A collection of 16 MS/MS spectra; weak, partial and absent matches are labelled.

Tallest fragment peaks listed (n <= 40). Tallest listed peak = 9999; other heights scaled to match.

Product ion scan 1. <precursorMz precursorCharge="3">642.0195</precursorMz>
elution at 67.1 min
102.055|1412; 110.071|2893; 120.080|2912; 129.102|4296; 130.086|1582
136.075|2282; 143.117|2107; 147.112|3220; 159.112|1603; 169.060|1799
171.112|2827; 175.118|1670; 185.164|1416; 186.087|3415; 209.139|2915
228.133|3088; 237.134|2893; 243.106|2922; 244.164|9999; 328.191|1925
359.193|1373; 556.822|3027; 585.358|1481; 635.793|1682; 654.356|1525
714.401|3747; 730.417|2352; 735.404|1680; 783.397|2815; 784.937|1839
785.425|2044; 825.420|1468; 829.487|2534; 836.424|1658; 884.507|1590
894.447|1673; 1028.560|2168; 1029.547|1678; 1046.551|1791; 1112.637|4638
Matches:
1) VAAQQGVELGSGIEIIDPK: 0.99
Assignments: y1 = 147.112 | y2 = 244.164 | y3 = 359.193 | y5 = 585.358 | y6 = 714.401 | y8 = 884.507 | y10 = 1028.560 | b2 = 171.112 | b7 = 654.356 | b8 = 783.397 | y1-H2O = 129.102 | y1-NH3 = 130.086 | a2 = 143.117 | E immonium = 102.055

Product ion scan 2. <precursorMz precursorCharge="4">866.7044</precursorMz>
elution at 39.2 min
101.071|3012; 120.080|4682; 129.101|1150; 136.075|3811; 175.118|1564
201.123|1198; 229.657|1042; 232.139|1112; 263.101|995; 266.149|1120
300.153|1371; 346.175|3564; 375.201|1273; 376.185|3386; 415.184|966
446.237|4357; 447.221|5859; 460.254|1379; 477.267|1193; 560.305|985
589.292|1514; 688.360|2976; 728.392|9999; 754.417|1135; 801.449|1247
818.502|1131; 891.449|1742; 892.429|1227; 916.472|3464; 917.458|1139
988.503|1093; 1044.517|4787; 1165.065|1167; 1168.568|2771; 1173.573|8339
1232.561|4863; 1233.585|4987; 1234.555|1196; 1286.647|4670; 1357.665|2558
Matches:
1) YSLLIEDVALQQNTLELNTHLYYPPASTQK via the M+1 peak: 0.60
2) another sequence or form: 0.40
Assignments: y7 = 728.392 | y8 = 891.449 | y8^2+ = 446.237 | y17^2+ = 988.503 | y20^2+ = 1173.573 | b4 = 477.267 | b22^2+ = 1286.647 | y1-H2O = 129.101 | y20-NH3^2+ = 1165.065 | b3-H2O = 346.175 | int PPA = 266.149 | Q immonium = 101.071 | Y immonium = 136.075

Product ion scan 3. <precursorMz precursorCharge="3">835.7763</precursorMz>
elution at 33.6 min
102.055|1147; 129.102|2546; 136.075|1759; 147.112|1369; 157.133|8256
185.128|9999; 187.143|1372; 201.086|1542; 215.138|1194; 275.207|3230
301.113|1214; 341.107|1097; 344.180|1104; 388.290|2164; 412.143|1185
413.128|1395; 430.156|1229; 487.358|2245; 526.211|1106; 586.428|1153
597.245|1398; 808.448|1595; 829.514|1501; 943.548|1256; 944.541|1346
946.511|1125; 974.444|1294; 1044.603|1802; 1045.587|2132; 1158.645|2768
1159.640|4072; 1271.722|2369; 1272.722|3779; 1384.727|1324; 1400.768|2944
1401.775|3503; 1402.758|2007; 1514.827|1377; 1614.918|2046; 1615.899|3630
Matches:
1) IAEDNAYITIELNTN(+0.98)NEVVIKK: 0.65
2) IAEDNAYITIELN(+0.98)TNNEVVIKK: 0.25
Same sequence; the site is what is uncertain.
Assignments, assuming the first: y1 = 147.112 | y2 = 275.207 | y3 = 388.290 | y4 = 487.358 | y5 = 586.428 | y7 = 829.514 | y8 = 944.541 | y9 = 1045.587 | y10 = 1159.640 | y11 = 1272.722 | y12 = 1401.775 | y13 = 1514.827 | y14 = 1615.899 | y14^2+ = 808.448 | y16^2+ = 946.511 | b2 = 185.128 | y1-H2O = 129.102 | y12-NH3 = 1384.727 | b5-NH3 = 526.211 | b6-NH3 = 597.245 | b9-NH3 = 974.444 | a2 = 157.133 | int IT-CO = 187.143 | int AE = 201.086 | int IT = 215.138 | int DNA = 301.113 | int TIE = 344.180 | int AEDN = 430.156 | E immonium = 102.055 | Y immonium = 136.075

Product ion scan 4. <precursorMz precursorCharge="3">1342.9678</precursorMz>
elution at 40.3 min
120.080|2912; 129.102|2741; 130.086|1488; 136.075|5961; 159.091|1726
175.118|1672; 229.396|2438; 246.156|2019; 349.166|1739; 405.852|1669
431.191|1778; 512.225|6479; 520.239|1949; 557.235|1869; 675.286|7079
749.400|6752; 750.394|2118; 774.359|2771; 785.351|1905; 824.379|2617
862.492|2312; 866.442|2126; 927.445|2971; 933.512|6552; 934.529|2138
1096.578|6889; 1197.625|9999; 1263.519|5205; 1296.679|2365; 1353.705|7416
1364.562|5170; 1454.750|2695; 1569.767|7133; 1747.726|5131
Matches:
1) GKEMQPEGGASNDDFIAPSYTFIDTGVTYALTDTATIK via the M+2 peak: 0.45
2) GKEMQPEGGASNDDFIAPSYTFIDTGVTYALTDTATLK via the M+2 peak: 0.10
3) another sequence or form: 0.45
The I/L forms fit the peaks equally well.
Assignments, assuming the first: y7 = 749.400 | y8 = 862.492 | y9 = 933.512 | y10 = 1096.578 | y11 = 1197.625 | y12 = 1296.679 | y13 = 1353.705 | y14 = 1454.750 | y15 = 1569.767 | b17 = 1747.726 | y1-H2O = 129.102 | y1-NH3 = 130.086 | b5-NH3 = 557.235 | F immonium = 120.080 | Y immonium = 136.075

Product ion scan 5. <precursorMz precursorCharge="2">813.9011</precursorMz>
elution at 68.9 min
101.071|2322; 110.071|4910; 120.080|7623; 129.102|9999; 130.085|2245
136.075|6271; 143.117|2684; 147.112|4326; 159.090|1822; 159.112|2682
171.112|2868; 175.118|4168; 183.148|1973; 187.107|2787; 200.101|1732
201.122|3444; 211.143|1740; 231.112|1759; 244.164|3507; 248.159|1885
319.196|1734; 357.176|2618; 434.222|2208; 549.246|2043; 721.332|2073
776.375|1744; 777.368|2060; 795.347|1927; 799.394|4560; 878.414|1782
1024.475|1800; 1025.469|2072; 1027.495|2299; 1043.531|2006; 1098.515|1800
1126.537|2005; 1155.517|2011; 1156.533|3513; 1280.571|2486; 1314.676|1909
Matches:
1) GIADIMFTSGTTGEPK via the M+2 peak: 0.90
Assignments: y1 = 147.112 | y2 = 244.164 | y8 = 776.375 | y11 = 1155.517 | b2 = 171.112 | b4 = 357.176 | y1-H2O = 129.102 | y1-NH3 = 130.085 | a2 = 143.117 | F immonium = 120.080

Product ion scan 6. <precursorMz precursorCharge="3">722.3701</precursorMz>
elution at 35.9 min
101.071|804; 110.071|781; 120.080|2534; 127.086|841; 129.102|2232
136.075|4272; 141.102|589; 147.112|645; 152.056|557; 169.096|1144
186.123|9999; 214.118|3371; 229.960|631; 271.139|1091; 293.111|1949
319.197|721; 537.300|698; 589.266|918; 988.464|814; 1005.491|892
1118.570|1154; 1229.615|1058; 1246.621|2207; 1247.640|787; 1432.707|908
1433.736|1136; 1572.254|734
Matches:
1) NVGAYEVSVQLH(+15.99)SEVFATAK: 0.35
2) another sequence or form: 0.65
Assignments: y1 = 147.112 | y3 = 319.197 | y5 = 537.300 | y9 = 1005.491 | y10 = 1118.570 | y11 = 1246.621 | y13 = 1432.707 | b2 = 214.118 | b3 = 271.139 | y1-H2O = 129.102 | y9-NH3 = 988.464 | y11-NH3 = 1229.615 | a2 = 186.123 | int YE = 293.111 | Q immonium = 101.071 | H immonium = 110.071 | F immonium = 120.080 | Y immonium = 136.075

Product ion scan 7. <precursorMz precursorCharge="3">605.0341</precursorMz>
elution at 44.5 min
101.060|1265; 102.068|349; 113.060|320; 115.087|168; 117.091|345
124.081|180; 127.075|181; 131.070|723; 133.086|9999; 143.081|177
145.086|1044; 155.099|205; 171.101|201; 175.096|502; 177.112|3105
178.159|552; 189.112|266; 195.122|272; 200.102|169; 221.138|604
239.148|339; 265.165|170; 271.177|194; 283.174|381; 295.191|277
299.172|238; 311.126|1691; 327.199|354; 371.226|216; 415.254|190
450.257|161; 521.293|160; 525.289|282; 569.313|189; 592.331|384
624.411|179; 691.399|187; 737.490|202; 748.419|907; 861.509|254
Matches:
1) AAGVIVLIAAALGVAATTTK via the M+2 peak: 0.90
Assignments: y4 = 450.257 | y5 = 521.293 | y6 = 592.331 | y7 = 691.399 | y8 = 748.419 | y9 = 861.509 | b2 = 143.081 | b3 = 200.102 | b4 = 299.172 | b7 = 624.411 | b8 = 737.490 | a2 = 115.087 | a4 = 271.177

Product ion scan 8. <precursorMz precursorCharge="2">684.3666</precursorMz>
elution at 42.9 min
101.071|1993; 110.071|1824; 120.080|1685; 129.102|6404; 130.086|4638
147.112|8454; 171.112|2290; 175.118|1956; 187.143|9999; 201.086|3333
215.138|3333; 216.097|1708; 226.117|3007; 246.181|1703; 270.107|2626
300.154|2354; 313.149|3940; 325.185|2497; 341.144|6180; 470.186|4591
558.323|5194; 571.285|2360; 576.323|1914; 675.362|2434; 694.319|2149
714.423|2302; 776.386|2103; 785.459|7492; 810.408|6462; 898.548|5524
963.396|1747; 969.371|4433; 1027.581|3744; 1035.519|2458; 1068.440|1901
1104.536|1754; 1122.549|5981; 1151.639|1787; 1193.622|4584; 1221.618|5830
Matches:
1) QSPGSEALVTLHK via the M+1 peak: 0.20
2) GYFIGHRQYVK: 0.10
3) another sequence or form: 0.70
More than one peptide fits the precursor and some of the fragments.
Assignments, assuming the first: y1 = 147.112 | y11 = 1151.639 | y11^2+ = 576.323 | b2 = 216.097 | b3 = 313.149 | y1-H2O = 129.102 | y1-NH3 = 130.086 | a1 = 101.071 | precursor-NH3^2+ = 675.362 | H immonium = 110.071

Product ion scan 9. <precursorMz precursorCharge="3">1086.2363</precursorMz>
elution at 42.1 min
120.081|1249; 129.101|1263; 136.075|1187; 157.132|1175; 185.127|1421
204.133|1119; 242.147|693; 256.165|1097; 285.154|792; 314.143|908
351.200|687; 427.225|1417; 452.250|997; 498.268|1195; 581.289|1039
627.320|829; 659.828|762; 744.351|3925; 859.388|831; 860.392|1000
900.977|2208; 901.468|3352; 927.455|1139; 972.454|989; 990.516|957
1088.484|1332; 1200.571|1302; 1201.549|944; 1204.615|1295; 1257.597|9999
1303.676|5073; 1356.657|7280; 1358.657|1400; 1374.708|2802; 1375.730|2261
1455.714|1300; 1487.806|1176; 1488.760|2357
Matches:
1) AIALEELQQHAVALGANAVVGIDLDYETFGK via the M+1 peak: 0.98
Assignments: y2 = 204.133 | y3 = 351.200 | y4 = 452.250 | y5 = 581.289 | y6 = 744.351 | y7 = 859.388 | y8 = 972.454 | y10 = 1200.571 | y11 = 1257.597 | y12 = 1356.657 | y13 = 1455.714 | b2 = 185.127 | b3 = 256.165 | b6 = 627.320 | b11 = 1204.615 | b12 = 1303.676 | b13 = 1374.708 | b14 = 1487.806 | b18^2+ = 900.977 | y1-H2O = 129.101 | a2 = 157.132 | int LQ = 242.147 | int NAV = 285.154 | int GANA = 314.143 | F immonium = 120.081 | Y immonium = 136.075 | y7 M+1 = 860.392

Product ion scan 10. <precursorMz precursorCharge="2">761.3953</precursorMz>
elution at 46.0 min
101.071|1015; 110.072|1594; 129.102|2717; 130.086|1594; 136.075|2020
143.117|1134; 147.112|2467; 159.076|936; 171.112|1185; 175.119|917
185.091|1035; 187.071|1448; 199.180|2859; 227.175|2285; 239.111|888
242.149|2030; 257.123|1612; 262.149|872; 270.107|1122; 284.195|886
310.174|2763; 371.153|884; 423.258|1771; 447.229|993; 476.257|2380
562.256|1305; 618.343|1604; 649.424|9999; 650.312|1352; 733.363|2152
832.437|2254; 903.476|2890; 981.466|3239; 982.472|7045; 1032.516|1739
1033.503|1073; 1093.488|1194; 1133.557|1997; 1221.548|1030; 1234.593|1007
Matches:
1) AVIQQPYASSPMTK via the M+1 peak: 0.85
2) another sequence or form: 0.15
Assignments: y1 = 147.112 | y6 = 650.312 | y9 = 981.466 | b2 = 171.112 | b3 = 284.195 | y1-H2O = 129.102 | y1-NH3 = 130.086 | a2 = 143.117 | Q immonium = 101.071 | Y immonium = 136.075 | y9 M+1 = 982.472

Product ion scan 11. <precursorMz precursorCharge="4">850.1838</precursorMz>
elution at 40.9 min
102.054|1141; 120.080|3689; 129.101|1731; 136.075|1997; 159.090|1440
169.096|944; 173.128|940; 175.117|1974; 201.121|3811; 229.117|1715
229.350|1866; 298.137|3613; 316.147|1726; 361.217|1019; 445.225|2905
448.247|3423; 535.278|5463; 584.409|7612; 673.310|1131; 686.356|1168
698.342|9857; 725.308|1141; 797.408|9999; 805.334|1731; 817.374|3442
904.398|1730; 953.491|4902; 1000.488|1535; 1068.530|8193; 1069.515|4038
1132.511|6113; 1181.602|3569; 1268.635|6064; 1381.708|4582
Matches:
1) VSEPTGSM(+15.99)VIDIGGGTTEVAVISLN(+0.98)GVVYSSSVR: 0.85
2) another sequence or form: 0.15
Assignments: y1 = 175.117 | y3 = 361.217 | y4 = 448.247 | y5 = 535.278 | y6 = 698.342 | y7 = 797.408 | y9 = 953.491 | y10 = 1068.530 | y11 = 1181.602 | y12 = 1268.635 | y13 = 1381.708 | b3 = 316.147 | b8 = 805.334 | b9 = 904.398 | b11 = 1132.511 | b2-H2O = 169.096 | b3-H2O = 298.137 | int IS-CO = 173.128 | int IS = 201.121 | int ID = 229.117 | E immonium = 102.054 | Y immonium = 136.075

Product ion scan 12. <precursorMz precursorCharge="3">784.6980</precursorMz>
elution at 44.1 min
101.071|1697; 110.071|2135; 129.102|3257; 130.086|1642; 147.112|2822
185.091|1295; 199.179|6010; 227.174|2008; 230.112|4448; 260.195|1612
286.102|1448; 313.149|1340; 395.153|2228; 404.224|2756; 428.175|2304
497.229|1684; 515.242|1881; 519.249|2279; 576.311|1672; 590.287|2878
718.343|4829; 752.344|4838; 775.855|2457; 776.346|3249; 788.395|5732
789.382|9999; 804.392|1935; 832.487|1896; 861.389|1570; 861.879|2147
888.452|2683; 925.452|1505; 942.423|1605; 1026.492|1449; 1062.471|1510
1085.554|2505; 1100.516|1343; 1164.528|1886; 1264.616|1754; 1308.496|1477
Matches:
1) TQTTTPSQDVQEM(+15.99)VAQADTGAR via the M+1 peak: 0.90
Assignments: y4 = 404.224 | y5 = 519.249 | y6 = 590.287 | y7 = 718.343 | y8 = 789.382 | y9 = 888.452 | y11 = 1164.528 | y16^2+ = 861.389 | b2 = 230.112 | b3-H2O = 313.149 | b5-H2O = 515.242 | int PSQD = 428.175 | Q immonium = 101.071

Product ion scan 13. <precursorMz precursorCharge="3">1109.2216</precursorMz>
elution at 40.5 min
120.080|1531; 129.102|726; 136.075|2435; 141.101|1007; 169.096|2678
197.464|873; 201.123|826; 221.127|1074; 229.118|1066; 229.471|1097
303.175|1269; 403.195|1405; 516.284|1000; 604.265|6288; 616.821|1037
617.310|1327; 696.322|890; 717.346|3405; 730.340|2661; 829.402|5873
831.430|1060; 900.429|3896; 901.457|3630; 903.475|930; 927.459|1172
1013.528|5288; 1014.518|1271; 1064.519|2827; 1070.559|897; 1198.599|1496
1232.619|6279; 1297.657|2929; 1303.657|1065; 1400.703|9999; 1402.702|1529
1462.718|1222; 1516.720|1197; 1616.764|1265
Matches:
1) DTREEVVALGQVYTFTDPAPAYAILGDEQR via the M+1 peak: 0.99
Assignments: y2 = 303.175 | y5 = 604.265 | y6 = 717.346 | y8 = 901.457 | y9 = 1064.519 | y11 = 1232.619 | y11^2+ = 616.821 | y12 = 1303.657 | y13 = 1400.703 | y15 = 1616.764 | b6 = 730.340 | b7 = 829.402 | b8 = 900.429 | b9 = 1013.528 | b10 = 1070.559 | b11 = 1198.599 | b12 = 1297.657 | int PA-CO = 141.101 | int PA = 169.096 | int EV-CO = 201.123 | int EV = 229.118 | int APAY = 403.195 | F immonium = 120.080 | Y immonium = 136.075

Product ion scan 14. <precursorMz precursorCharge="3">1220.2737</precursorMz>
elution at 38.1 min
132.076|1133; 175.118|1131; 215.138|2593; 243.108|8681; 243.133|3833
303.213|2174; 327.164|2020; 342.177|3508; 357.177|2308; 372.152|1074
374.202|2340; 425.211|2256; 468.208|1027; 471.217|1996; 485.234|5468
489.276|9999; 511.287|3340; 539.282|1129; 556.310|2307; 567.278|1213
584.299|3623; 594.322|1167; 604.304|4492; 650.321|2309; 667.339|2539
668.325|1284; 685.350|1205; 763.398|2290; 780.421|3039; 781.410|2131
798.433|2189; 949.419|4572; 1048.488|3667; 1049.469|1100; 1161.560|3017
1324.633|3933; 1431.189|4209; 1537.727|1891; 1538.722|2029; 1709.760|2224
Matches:
1) LENQVTLPQTAITYTLYGDNVYIVSEEN(+0.98)GEKR: 0.90
Assignments: y1 = 175.118 | y2 = 303.213 | y4 = 489.276 | y5 = 604.304 | y8 = 949.419 | y9 = 1048.488 | y10 = 1161.560 | y11 = 1324.633 | y25^2+ = 1431.189 | b2 = 243.133 | b3 = 357.177 | b4 = 485.234 | b5 = 584.299 | b6 = 685.350 | b7 = 798.433 | b4-NH3 = 468.208 | b5-NH3 = 567.278 | b6-H2O = 667.339 | b6-NH3 = 668.325 | b7-H2O = 780.421 | b7-NH3 = 781.410 | a2 = 215.138 | a5 = 556.310 | int NQ = 243.108 | int PQT = 327.164 | int NQV = 342.177 | int ENQ = 372.152 | int ENQV = 471.217 | int PQTAI = 511.287

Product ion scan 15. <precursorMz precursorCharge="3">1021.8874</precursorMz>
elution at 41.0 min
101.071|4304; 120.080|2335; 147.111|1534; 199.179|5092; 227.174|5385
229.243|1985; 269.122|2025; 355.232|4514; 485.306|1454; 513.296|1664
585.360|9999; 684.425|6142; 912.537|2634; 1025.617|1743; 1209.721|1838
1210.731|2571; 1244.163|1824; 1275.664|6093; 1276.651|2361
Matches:
1) LLQGTPGM(+15.99)SGATITSDGHIALILDVPDLLK via the M+1 peak: 0.45
2) LLQGTP(+15.99)GMSGATITSDGHIALILDVPDLLK via the M+1 peak: 0.30
3) LLQGTPGMSGATITSDGH(+15.99)IALILDVPDLLK via the M+1 peak: 0.15
Same sequence; the site is what is uncertain.
Assignments, assuming the first: y1 = 147.111 | y5 = 585.360 | y6 = 684.425 | y8 = 912.537 | y9 = 1025.617 | y11 = 1209.721 | y25^2+ = 1275.664 | b2 = 227.174 | b3 = 355.232 | b5 = 513.296 | a2 = 199.179 | a5 = 485.306 | Q immonium = 101.071 | y11 M+1 = 1210.731

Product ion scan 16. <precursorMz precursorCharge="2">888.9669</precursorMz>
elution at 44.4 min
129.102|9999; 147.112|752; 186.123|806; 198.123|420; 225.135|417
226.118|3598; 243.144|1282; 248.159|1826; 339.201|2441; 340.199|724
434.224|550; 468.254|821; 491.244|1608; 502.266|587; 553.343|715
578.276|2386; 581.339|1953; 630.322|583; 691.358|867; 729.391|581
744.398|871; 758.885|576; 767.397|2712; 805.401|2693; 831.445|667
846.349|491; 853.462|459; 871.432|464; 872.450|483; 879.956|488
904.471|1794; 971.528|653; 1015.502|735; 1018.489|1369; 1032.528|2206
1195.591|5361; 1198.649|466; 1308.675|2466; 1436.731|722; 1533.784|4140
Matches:
1) GGKPQIYQVNLSGGETK via the M+1 peak: 0.99
Assignments: y1 = 147.112 | y2 = 248.159 | y4 = 434.224 | y5 = 491.244 | y6 = 578.276 | y7 = 691.358 | y8 = 805.401 | y9 = 904.471 | y10 = 1032.528 | y11 = 1195.591 | y12 = 1308.675 | y13 = 1436.731 | y14 = 1533.784 | y14^2+ = 767.397 | y15^2+ = 831.445 | b3 = 243.144 | b4 = 340.199 | b5 = 468.254 | b6 = 581.339 | b7 = 744.398 | b9 = 971.528 | b11 = 1198.649 | y1-H2O = 129.102 | y10-NH3 = 1015.502 | y14-NH3^2+ = 758.885 | b3-H2O = 225.135 | b3-NH3 = 226.118 | a6 = 553.343 | precursor-NH3^2+ = 879.956 | int GK = 186.123 | int PQI = 339.201 | int PQIY = 502.266 | int PQIYQ = 630.322 | int PQIYQV = 729.391

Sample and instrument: Organism: Vibrio cholerae O1 biovar El Tor str. N16961. The sample: material: cell lysate immunoprecipitate; genotype: wild type with SPA-tagged vcdP over-expression plasmid; treatment: anti-FLAG pull-down; medium: LB; time: mid-log phase. Proteolysis: trypsin. Data were collected with HCD fragmentation on Q Exactive Plus.